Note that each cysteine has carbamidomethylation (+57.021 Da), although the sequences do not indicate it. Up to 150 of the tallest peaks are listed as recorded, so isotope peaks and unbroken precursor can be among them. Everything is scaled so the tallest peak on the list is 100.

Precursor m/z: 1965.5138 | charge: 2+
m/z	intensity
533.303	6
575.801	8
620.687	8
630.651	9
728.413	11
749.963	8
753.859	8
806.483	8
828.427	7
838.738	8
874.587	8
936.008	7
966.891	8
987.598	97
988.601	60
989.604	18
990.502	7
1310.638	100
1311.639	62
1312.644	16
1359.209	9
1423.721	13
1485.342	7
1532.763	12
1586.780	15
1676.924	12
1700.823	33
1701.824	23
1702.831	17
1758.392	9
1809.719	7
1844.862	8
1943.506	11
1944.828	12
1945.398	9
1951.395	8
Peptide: LRQNIGQNSSPDIYNPQAGSITTATSLDFPALWLLK
Estimated confidence: low, 60%
Observed mass: 3929.013 Da
Explained peaks: 987.60 y8 | 988.60 y8 M+1 | 989.60 y8 M+2 | 1310.64 b12 | 1311.64 b12 M+1 | 1312.64 b12 M+2 | 1359.21 y25-H2O++ | 1423.72 b13 | 1586.78 b14 | 1676.92 y15 | 1700.82 b15 | 1701.82 b15 M+1 | 1702.83 b15 M+2 | 1758.39 y33-NH3++

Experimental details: Cleavage enzyme: trypsin. Which instrument and fragmentation? LTQ Orbitrap and CID.